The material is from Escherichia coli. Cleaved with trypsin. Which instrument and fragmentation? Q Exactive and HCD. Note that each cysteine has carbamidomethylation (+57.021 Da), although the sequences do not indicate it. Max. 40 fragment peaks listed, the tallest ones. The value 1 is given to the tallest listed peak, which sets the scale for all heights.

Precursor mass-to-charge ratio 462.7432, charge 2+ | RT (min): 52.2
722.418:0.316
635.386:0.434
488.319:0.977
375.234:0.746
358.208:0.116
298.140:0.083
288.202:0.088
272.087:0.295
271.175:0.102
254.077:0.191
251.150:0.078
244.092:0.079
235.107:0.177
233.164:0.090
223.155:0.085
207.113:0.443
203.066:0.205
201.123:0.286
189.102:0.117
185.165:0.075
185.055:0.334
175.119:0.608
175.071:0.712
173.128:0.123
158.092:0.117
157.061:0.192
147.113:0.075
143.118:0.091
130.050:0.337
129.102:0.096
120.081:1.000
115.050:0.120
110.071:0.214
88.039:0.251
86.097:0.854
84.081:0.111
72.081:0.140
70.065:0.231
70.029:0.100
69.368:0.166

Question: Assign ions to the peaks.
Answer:
mz,ion
175.119,y1
288.202,y2
375.234,y3
488.319,y4
635.386,y5
722.418,y6
203.066,b2
158.092,y1-NH3
271.175,y2-NH3
358.208,y3-NH3
185.055,b2-H2O
272.087,b3-H2O
88.039,a1
175.071,a2
173.128,internal LS-CO
201.123,internal LS
207.113,internal SF-CO
235.107,internal SF
86.097,imm(L/I)
120.081,imm(F)

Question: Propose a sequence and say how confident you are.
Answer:
#1 DSSFLSLR, secure

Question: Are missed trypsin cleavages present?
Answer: Missed cleavages: none.